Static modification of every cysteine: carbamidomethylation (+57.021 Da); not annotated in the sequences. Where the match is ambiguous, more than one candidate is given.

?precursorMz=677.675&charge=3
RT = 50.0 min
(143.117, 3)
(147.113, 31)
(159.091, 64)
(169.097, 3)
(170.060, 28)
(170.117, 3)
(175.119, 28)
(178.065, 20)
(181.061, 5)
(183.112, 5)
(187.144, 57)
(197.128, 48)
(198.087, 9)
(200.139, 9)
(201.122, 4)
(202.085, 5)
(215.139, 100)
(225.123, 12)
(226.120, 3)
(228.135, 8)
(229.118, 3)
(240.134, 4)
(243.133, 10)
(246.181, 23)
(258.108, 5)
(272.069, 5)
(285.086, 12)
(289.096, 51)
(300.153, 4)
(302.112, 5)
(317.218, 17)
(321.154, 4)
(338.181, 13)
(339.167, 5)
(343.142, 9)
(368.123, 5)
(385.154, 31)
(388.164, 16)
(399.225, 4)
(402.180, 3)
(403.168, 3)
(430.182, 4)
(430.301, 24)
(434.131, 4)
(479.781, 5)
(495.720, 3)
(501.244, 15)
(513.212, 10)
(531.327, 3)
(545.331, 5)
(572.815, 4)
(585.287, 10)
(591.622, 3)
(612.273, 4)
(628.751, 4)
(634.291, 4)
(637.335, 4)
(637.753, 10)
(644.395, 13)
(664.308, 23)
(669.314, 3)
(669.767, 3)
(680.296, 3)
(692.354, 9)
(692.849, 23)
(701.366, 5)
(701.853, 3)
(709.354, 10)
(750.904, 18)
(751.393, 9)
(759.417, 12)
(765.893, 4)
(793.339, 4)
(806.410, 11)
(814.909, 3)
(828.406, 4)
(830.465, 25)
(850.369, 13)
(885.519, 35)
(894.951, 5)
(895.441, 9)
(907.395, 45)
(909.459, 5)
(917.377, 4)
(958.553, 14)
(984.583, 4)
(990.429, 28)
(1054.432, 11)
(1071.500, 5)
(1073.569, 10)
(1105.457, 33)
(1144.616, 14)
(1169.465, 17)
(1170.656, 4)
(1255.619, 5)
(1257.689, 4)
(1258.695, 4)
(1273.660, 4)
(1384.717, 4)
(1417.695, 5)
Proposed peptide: EICQVQEADKADVDLAVK (99%)
Modified residues: only the fixed ones; Elemental formula: C85H143N23O32S; Calculated monoisotopic mass: 2029.9990 Da; Intensity explained: 38%; Bonds covered: 16 of 17
Peak identities:
147.113  y1
246.181  y2
317.218  y3
430.301  y4
545.331  y5
644.395  y6
759.417  y7
830.465  y8
958.553  y9
479.781  y9^2+
1073.569  y10
1144.616  y11
572.815  y11^2+
1273.660  y12
637.335  y12^2+
701.366  y13^2+
750.904  y14^2+
894.951  y16^2+
243.133  b2
403.168  b3
1384.717  y13-NH3
692.354  y13-H2O^2+
692.849  y13-NH3^2+
806.410  y15-NH3^2+
225.123  b2-H2O
385.154  b3-H2O
513.212  b4-H2O
612.273  b5-H2O
215.139  a2
300.153  internal-DLA
388.164  internal-CQV
399.225  internal-VDLA
402.180  internal-ICQ

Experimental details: Source organism: Dreissena polymorpha. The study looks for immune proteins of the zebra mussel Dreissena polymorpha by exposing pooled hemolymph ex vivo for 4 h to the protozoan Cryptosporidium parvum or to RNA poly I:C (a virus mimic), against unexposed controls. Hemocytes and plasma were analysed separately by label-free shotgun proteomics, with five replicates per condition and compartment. Digestion was done with trypsin. What were the spectra measured on? Q Exactive HF.